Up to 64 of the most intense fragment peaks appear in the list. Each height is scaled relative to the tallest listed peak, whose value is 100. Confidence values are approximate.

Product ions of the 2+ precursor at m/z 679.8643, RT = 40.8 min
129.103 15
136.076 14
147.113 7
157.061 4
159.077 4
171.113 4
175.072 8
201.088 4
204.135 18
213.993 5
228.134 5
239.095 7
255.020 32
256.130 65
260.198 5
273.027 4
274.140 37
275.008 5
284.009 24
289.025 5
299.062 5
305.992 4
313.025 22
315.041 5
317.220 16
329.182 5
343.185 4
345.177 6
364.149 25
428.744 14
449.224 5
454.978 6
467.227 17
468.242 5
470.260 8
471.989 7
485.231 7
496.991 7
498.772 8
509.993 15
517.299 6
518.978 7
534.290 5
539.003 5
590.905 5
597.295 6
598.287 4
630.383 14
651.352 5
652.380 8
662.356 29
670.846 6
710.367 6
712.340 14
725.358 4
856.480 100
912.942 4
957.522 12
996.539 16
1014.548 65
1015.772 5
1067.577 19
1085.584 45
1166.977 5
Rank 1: SSVAGTPEIQELK 99%
Calculated monoisotopic mass: 1357.7089 Da | Precursor mass error: +3.8 ppm | Intensity explained: 56% | Bond coverage: 9 of 12 | Neutral mass: 1357.714 Da | Stretches of unproven order: P7-E8, Q10-E11
Annotation: y1-H2O = 129.103; y1 = 147.113; b2-H2O = 157.061; internal GT = 159.077; internal VA = 171.113; b2 = 175.072; internal VAG = 228.134; b3-H2O = 256.130; y2 = 260.198; b3 = 274.140; internal VAGT = 329.182; b4 = 345.177; y7 2+ = 428.744; y8-H2O 2+ = 470.260; b6-H2O = 485.231; y9-H2O 2+ = 498.772; y4 = 517.299; y10-H2O 2+ = 534.290; y5 = 630.383; y7 = 856.480; y8 = 957.522; y9-H2O = 996.539; y9 = 1014.548; y10-H2O = 1067.577; y10 = 1085.584

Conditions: Sample organism: Homo sapiens. Peptide fragmentation: HCD.